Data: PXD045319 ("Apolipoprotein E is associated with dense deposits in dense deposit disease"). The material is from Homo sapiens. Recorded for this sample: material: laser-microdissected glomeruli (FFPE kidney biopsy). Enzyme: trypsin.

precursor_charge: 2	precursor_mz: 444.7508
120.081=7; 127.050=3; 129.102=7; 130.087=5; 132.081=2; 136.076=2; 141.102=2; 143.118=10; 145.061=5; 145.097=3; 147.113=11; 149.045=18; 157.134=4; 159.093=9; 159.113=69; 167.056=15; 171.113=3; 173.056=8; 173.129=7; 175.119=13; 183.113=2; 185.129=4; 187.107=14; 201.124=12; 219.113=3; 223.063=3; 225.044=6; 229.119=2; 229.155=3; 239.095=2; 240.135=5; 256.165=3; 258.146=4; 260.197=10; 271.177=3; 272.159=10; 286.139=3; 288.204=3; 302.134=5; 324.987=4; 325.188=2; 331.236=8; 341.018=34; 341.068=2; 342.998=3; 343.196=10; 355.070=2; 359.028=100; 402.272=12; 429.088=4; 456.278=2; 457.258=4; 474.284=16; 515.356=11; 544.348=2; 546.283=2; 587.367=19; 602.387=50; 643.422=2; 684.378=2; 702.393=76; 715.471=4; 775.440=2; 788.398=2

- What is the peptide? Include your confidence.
  SVDIWLR
How sure: 0.99

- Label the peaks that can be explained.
  159.093 (imm. W) | 159.113 (a2) | 175.119 (y1) | 187.107 (b2) | 271.177 (y2-NH3) | 288.204 (y2) | 302.134 (b3) | 457.258 (y3-NH3) | 474.284 (y3) | 587.367 (y4) | 684.378 (y5-H2O) | 702.393 (y5)

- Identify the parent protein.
  Poliovirus receptor (PVR, P15151), residues 134 to 140.

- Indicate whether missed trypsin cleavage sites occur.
  No.

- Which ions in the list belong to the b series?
  b2 and b3.